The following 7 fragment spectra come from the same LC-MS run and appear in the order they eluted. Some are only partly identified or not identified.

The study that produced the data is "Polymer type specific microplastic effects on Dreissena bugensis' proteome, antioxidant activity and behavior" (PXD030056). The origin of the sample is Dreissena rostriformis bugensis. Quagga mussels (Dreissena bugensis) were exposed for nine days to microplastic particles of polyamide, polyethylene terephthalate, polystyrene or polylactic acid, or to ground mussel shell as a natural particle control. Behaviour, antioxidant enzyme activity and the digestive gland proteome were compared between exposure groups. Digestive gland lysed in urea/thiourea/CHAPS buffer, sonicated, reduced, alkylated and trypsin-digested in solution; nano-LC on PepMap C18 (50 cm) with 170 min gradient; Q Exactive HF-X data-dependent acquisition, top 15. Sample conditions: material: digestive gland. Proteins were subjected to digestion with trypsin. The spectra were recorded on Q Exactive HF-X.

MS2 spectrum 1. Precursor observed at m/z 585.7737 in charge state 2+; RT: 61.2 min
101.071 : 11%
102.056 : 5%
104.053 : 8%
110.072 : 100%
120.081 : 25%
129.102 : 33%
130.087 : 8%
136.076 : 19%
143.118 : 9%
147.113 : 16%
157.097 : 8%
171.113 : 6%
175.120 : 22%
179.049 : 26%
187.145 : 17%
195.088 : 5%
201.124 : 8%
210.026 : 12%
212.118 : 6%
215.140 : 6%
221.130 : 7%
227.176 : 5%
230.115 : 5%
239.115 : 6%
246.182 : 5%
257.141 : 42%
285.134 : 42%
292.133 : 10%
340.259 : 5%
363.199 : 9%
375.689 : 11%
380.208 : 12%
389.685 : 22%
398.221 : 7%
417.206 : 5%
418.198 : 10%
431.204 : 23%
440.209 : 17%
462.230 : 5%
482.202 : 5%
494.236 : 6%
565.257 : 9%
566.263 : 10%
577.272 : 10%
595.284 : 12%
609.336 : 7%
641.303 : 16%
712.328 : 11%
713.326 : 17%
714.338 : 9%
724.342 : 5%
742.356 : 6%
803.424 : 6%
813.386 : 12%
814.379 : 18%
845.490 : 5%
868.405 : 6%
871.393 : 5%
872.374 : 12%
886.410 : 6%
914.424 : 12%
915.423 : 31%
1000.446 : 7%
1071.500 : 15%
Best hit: HFIADGHTLC(cam)
Assignment confidence: near certain
Lower-ranked matches: none close
PTMs: carbamidomethylation on C10
Cleavages seen: 6 of 9
Observed mass: 1169.533 Da
Cleavage: one end was not made by the enzyme
Order not shown by the fragments: H1-F2, A4-G6
Ion assignments: 110.072 is imm. H, 120.081 is imm. F, 179.049 is y1+, 187.145 is internal-TL-CO, 195.088 is internal-GH, 215.140 is internal-TL, 239.115 is internal-HT, 257.141 is a2+, 285.134 is b2+, 292.133 is y2+, 380.208 is b3-H2O+, 389.685 is b7++, 398.221 is b3+, 431.204 is b8-H2O++, 440.209 is b8++, 641.303 is b6+, 868.405 is y8-H2O+, 886.410 is y8+

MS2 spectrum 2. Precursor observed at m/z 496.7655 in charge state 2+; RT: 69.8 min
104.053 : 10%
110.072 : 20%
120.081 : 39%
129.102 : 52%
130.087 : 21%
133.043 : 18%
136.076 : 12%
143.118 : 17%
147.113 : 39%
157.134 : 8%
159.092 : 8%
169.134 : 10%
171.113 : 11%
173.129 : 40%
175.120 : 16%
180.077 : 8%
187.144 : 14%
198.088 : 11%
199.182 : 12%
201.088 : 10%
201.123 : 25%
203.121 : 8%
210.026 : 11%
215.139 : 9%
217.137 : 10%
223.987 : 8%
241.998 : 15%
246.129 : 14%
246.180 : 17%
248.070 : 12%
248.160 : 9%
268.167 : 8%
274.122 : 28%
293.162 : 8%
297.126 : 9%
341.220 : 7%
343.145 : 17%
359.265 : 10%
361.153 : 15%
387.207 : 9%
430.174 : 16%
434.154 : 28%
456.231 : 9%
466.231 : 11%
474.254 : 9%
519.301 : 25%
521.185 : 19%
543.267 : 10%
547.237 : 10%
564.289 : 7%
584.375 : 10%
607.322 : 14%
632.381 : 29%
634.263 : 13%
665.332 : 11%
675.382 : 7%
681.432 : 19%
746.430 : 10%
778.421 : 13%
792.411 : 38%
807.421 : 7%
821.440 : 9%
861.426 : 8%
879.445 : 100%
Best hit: ISC(cam)VC(pam)IVK
Assignment confidence: likely
Lower-ranked matches: none close
Observed mass: 991.516 Da
Ion assignments: 129.102 is y1-H2O+, 130.087 is y1-NH3+, 133.043 is imm. C(cam), 147.113 is y1+, 173.129 is a2+, 201.123 is b2+, 246.180 is y2+, 343.145 is b3-H2O+, 359.265 is y3+, 361.153 is b3+, 387.207 is internal-VC(pam)I, 434.154 is internal-C(cam)VC(pam), 521.185 is internal-SC(cam)VC(pam), 547.237 is internal-C(cam)VC(pam)I, 632.381 is y5+, 634.263 is b5+, 792.411 is y6+, 861.426 is y7-H2O+, 879.445 is y7+

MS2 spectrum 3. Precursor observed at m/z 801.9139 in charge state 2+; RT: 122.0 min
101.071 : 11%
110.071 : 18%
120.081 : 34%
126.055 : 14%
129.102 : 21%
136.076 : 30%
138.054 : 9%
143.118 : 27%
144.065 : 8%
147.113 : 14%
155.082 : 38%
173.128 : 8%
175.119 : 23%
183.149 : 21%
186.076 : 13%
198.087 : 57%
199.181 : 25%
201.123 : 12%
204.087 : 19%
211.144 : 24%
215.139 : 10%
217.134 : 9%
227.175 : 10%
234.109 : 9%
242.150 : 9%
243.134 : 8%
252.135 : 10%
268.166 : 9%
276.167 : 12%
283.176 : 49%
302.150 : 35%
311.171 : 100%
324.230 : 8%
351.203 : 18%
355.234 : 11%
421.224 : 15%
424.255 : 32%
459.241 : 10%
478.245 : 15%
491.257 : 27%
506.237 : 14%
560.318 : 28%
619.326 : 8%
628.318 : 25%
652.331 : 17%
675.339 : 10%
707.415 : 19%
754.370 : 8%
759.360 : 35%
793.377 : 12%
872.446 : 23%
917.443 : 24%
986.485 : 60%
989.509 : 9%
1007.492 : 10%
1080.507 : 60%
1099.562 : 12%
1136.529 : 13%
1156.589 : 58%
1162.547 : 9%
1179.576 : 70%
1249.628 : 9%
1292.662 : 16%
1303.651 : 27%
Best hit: (carb)-GPLIVYNQDNGLTR
Assignment confidence: likely
Lower-ranked matches: none close
Observed mass: 1601.813 Da
Ion assignments: 101.071 is imm. Q, 136.076 is imm. Y, 175.119 is y1+, 198.087 is b2+, 276.167 is y2+, 283.176 is a3+, 311.171 is b3+, 324.230 is internal-PLI, 424.255 is b4+, 560.318 is y5+, 675.339 is y6+, 917.443 is y8+, 1080.507 is y9+, 1162.547 is y10-NH3+, 1179.576 is y10+, 1292.662 is y11+

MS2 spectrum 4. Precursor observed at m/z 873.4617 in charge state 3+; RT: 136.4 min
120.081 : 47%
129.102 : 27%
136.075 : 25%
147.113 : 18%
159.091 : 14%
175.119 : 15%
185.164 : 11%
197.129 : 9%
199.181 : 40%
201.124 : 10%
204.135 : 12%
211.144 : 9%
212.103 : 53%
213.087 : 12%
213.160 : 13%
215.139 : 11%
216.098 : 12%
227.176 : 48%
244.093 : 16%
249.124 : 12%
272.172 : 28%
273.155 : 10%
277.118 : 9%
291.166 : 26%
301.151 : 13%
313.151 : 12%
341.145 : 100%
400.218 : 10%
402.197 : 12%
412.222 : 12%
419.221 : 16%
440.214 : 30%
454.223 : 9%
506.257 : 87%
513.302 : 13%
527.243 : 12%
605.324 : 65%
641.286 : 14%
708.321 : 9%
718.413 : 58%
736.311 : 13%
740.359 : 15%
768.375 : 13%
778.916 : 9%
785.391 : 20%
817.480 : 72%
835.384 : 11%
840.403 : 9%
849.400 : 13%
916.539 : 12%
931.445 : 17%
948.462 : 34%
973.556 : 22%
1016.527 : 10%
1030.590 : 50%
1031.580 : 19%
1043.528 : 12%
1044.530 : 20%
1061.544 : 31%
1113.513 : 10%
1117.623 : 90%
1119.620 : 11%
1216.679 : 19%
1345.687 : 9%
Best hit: LLVDTENYLPNEVSGGVVLVSQSGK as its M+1 isotope
Assignment confidence: near certain
Lower-ranked matches: none close
PTMs: none
Cleavages seen: 17 of 24
Observed mass: 2617.363 Da (M+1 peak)
Order not shown by the fragments: V3-N7, P10-E12
Ion assignments: 129.102 is y1-H2O+, 136.075 is imm. Y, 147.113 is y1+, 185.164 is internal-LV-CO, 199.181 is a2+, 204.135 is y2+, 211.144 is internal-LP, 212.103 is internal-PN, 213.160 is internal-LV, 216.098 is internal-SQ, 227.176 is b2+, 244.093 is internal-EN, 273.155 is y3-H2O+, 291.166 is y3+, 301.151 is internal-VSGG, 341.145 is internal-PNE, 402.197 is y4-NH3+, 419.221 is y4+, 440.214 is internal-PNEV, 506.257 is y5+, 527.243 is internal-PNEVS, 605.324 is y6+, 718.413 is y7+, 768.375 is b7-NH3+, 778.916 is y16++, 785.391 is b7+, 817.480 is y8+, 916.539 is y9+, 931.445 is b8-NH3+, 948.462 is b8+, 973.556 is y10+, 1030.590 is y11+, 1043.528 is b9-H2O+, 1044.530 is b9-NH3+, 1061.544 is b9+, 1117.623 is y12+, 1216.679 is y13+

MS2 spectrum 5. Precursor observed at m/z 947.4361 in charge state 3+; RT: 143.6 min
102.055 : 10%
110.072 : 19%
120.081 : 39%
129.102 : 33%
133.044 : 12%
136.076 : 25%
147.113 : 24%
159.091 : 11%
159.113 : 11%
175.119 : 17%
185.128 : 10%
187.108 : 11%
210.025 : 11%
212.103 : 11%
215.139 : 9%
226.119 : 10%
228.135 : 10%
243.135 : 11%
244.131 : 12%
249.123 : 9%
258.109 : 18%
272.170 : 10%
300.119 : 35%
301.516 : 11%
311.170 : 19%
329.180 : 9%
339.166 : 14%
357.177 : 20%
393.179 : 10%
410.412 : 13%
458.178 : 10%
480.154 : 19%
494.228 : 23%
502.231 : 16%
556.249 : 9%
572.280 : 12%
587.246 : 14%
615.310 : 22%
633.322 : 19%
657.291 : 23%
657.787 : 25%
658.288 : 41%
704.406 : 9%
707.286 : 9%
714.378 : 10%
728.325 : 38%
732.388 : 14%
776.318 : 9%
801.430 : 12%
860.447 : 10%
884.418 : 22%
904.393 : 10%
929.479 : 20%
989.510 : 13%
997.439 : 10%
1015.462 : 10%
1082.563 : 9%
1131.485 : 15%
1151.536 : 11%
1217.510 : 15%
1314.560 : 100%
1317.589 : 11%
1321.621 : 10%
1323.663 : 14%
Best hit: EAGVYIVGAC(cam)GFDSVPSDMGVAYTMDK as its M+1 isotope
Assignment confidence: very likely
Lower-ranked matches: none close
PTMs: carbamidomethylation on C10
Cleavages seen: 14 of 26
Observed mass: 2839.286 Da (M+1 peak)
Order not shown by the fragments: E1-G3, Y5-I6, G8-A9, C10-V15, S17-D18, G20-V21, M25-D26
Ion assignments: 102.055 is a1+, 120.081 is imm. F, 129.102 is y1-H2O+, 133.044 is imm. C(cam), 136.076 is imm. Y, 147.113 is y1+, 159.113 is internal-SV-CO, 187.108 is internal-SV, 228.135 is internal-AGV, 244.131 is y2-H2O+, 258.109 is b3+, 300.119 is internal-PSD, 329.180 is a4+, 339.166 is b4-H2O+, 357.177 is b4+, 393.179 is y3+, 480.154 is internal-C(cam)GFD, 494.228 is y4+, 502.231 is b5-H2O+, 587.246 is internal-PSDMGV, 615.310 is b6-H2O+, 633.322 is b6+, 657.291 is y5+, 657.787 is y12++, 658.288 is y12++ isotope, 714.378 is b7-H2O+, 728.325 is y6+, 732.388 is b7+, 860.447 is b9+, 884.418 is y8+, 997.439 is y9-H2O+, 1015.462 is y9+, 1217.510 is y11+, 1314.560 is y12+

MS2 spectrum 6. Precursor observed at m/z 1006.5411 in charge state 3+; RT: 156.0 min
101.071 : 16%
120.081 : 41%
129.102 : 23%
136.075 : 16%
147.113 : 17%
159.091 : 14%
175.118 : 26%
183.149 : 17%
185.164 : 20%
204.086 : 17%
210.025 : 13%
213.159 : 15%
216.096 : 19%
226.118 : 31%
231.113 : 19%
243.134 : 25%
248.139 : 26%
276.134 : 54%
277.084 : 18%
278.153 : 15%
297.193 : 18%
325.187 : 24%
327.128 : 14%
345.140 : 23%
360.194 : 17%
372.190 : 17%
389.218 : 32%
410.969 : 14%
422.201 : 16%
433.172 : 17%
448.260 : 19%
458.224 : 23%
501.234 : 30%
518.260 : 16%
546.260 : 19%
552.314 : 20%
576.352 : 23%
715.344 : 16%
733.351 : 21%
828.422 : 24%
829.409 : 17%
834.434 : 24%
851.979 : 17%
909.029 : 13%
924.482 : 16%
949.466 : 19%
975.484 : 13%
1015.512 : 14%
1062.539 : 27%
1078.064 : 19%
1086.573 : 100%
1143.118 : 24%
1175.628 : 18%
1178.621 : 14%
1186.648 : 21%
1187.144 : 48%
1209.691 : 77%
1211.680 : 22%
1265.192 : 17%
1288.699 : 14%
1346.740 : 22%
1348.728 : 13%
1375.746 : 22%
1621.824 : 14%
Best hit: IVM(ox)EGVSNQN(deam)ILGSVLHPNGNIAELLLR
Assignment confidence: long shot
Lower-ranked matches: IVM(ox)EGVSN(deam)QNILGSVLHPNGNIAELLLR (long shot); IVM(ox)EGVSNQ(deam)NILGSVLHPNGNIAELLLR (long shot)
Observed mass: 3016.601 Da
Ion assignments for the leading candidate: 101.071 is imm. Q, 175.118 is y1+, 185.164 is a2+, 213.159 is b2+, 360.194 is b3+, 433.172 is internal-VM(ox)EG, 518.260 is a5+, 546.260 is b5+, 851.979 is y16++, 1178.621 is y22-NH3++, 1187.144 is y22++, 1209.691 is y11+, 1265.192 is y24++, 1346.740 is y12+

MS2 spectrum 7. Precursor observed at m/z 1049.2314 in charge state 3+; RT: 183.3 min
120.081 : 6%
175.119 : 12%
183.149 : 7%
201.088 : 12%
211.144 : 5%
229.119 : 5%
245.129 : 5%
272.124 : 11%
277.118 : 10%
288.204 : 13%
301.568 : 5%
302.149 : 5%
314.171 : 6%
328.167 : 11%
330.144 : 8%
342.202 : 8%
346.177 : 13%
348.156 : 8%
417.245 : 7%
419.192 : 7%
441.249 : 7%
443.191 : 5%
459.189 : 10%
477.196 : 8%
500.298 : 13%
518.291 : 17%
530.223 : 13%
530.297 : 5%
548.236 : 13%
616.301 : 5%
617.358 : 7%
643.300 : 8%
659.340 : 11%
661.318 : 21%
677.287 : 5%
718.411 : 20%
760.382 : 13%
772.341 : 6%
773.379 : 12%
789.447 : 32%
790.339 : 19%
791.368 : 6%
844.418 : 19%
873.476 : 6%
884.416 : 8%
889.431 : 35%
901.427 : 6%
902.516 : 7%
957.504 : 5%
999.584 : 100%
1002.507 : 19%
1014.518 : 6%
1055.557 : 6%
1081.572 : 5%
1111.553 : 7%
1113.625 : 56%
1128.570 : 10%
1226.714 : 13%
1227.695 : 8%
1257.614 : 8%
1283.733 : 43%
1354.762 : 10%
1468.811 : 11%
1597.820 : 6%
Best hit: EFAEALEVIPFTLAENAGLNPISTVTELR as its M+1 isotope
Assignment confidence: likely
Lower-ranked matches: EFAEALEVIPFTLAEN(deam)AGLNPISTVTELR (long shot); EFAEALEVIPFTLAENAGLN(deam)PISTVTELR (long shot)
Observed mass: 3144.672 Da (M+1 peak)
Ion assignments for the leading candidate: 120.081 is imm. F, 175.119 is y1+, 272.124 is internal-AEA, 277.118 is b2+, 288.204 is y2+, 314.171 is internal-EAL, 328.167 is internal-PFT-H2O, 330.144 is b3-H2O+, 342.202 is internal-LEV, 346.177 is internal-PFT, 348.156 is b3+, 417.245 is y3+, 419.192 is internal-FAEA, 459.189 is b4-H2O+, 477.196 is b4+, 518.291 is y4+, 530.223 is b5-H2O+, 530.297 is internal-PFTLA, 548.236 is b5+, 617.358 is y5+, 643.300 is b6-H2O+, 659.340 is internal-PFTLAE, 661.318 is b6+, 718.411 is y6+, 772.341 is b7-H2O+, 889.431 is b8+, 1002.507 is b9+, 1081.572 is b10-H2O+